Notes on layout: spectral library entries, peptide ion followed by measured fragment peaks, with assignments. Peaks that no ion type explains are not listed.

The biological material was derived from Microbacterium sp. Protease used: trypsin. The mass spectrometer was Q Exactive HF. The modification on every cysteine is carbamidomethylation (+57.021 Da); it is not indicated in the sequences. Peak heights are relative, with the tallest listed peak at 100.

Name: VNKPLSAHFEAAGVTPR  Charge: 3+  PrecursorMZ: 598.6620
175.119	100	y1
197.092	15	b2-NH3
214.118	26	b2
255.143	16	y2-NH3
298.176	15	PLS internal
373.215	16	y3
506.273	23	PLSAH internal
529.304	23	y5
600.344	52	y6
671.383	66	y7
800.425	69	y8
947.494	76	y9
1084.560	23	y10
1242.617	16	y12
Confidence in the match: 0.99

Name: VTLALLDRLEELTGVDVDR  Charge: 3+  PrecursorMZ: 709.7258
173.129	71	a2
175.119	100	y1
183.113	53	b2-H2O
201.123	64	b2
286.177	17	TLA internal
296.197	51	b3-H2O
314.209	14	b3
389.214	54	y3
504.243	21	y4
603.315	14	y5
660.332	77	y6
761.382	61	y7
Confidence in the match: 0.99